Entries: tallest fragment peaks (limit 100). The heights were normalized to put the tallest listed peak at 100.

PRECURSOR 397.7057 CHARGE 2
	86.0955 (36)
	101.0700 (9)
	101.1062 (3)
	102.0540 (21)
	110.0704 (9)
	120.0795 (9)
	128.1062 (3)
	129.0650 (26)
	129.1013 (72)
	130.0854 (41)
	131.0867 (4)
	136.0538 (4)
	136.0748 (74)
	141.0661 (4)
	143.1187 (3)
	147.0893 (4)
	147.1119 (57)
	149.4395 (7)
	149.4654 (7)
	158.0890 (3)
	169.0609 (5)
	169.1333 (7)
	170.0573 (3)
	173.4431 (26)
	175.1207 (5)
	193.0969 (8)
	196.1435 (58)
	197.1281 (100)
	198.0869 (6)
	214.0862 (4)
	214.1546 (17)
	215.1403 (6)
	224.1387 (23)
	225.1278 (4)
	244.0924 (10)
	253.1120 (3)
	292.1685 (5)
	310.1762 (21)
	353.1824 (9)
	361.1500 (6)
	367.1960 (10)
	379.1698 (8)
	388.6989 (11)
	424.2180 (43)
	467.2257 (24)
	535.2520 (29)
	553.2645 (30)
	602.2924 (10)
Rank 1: QIEGGYK [0.99]
Precursor error: -0.2 ppm
Bonds covered: 5 of 6
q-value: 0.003
Precursor neutral mass: 793.397 Da
Assignments:
y1: 147.11
y2: 310.18
y3: 367.20
y4: 424.22
y5: 553.26
y1-H2O: 129.10
y1-NH3: 130.09
y5-H2O: 535.25
b2-H2O: 224.14
b2-NH3: 225.13
b3-H2O: 353.18
b5-H2O: 467.23
a1: 101.07
a2: 214.15
precursor-H2O²⁺: 388.70
int EGG: 244.09
Imm-L/I: 86.10
Imm-K: 101.11
Imm-E: 102.05
Imm-Y: 136.07

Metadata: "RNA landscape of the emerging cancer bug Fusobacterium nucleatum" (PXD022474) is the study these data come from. Sampled organism(s): Fusobacterium nucleatum subsp. nucleatum ATCC 23726. Proteins were cut into peptides with trypsin. The instrument in this experiment was Orbitrap Fusion; ions were fragmented by HCD.